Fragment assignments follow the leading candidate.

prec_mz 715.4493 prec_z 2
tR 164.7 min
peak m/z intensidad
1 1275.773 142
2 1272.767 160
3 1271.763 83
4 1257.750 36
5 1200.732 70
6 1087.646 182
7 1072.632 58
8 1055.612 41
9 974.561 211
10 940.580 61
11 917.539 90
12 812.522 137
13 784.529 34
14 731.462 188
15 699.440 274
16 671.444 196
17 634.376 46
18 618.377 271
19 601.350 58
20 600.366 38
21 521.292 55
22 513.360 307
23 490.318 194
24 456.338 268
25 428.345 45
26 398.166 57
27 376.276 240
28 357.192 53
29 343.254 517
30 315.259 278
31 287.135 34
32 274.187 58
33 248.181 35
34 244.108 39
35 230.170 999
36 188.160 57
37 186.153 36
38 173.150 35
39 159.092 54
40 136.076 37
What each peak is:
376.276,y1+ +K[TMT6plex]
490.318,y2+ +N
618.377,y3+ +Q
731.462,y4+ +I
917.539,y5+ +W
974.561,y6+ +G
1087.646,y7+ +L
343.254,b1+ +[TMT6plex]-L
456.338,b2+ +L
513.360,b3+ +G
699.440,b4+ +W
812.522,b5+ +I
940.580,b6+ +Q
600.366,y3-H2O+
601.350,y3-NH3+
315.259,a1+
428.345,a2+
671.444,a4+
784.529,a5+
244.108,int GW
357.192,int LGW
159.092,W immonium
230.170,intact tag
Ranked matches:
1. [TMT6plex]-LLGWIQNK[TMT6plex] (confidence 99%)
PTMs: a TMT 6/10/11-plex tag on the N-terminus and a TMT 6/10/11-plex tag on K8
Elemental formula: C62[13C]8H114N14[15N]2O15
Precursor error: -1.3 ppm
Backbone bonds with an ion: 7 of 7
Order taken from the database: none

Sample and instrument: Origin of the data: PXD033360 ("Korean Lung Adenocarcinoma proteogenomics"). Species: Homo sapiens. Recorded for this sample: material: lung tissue; clinical group: never-smoker lung adenocarcinoma without EGFR or ALK alteration; extract: tryptic peptides, high-pH reversed-phase fraction, global proteome; fraction: 11. Enzyme used for proteolysis: trypsin. Mass spectrometer Q Exactive, fragmentation HCD.